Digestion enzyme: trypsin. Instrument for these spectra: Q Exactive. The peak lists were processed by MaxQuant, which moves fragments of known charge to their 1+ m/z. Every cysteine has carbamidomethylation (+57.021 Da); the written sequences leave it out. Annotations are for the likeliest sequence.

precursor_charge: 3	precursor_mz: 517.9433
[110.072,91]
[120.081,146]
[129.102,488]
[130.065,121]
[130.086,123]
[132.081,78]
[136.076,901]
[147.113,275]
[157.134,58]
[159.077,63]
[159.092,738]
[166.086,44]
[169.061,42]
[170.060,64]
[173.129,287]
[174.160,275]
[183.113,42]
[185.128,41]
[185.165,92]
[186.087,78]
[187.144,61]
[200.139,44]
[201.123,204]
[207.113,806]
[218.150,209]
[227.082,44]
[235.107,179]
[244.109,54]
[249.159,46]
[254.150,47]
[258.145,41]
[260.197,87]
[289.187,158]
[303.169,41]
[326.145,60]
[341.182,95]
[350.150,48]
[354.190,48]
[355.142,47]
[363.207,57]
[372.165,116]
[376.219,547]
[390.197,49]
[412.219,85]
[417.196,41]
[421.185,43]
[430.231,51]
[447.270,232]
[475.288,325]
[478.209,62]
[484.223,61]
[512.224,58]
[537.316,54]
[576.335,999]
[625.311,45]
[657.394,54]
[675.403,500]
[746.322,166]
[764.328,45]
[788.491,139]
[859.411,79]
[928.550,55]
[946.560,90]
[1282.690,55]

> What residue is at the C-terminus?
K, lysine.

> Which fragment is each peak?
mz,ion
147.11,y1+
218.15,y2+
289.19,y3+
376.22,y4+
475.29,y5+
576.34,y6+
675.40,y7+
788.49,y8+
946.56,y10+
235.11,b2+
421.19,b3+
478.21,b4+
129.10,y1-H2O+
130.09,y1-NH3+
200.14,y2-H2O+
201.12,y2-NH3+
657.39,y7-H2O+
928.55,y10-H2O+
746.32,b7-H2O+
859.41,b8-H2O+
207.11,a2+
159.08,int GT
186.09,int GQ
244.11,int WG
258.15,int VSA
350.15,int YW
372.17,int WGQ
136.08,imm(Y)
159.09,imm(W)

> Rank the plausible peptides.
AYWGQGTLVTVSAAK
Est. probability: 99%
Competing matches: none found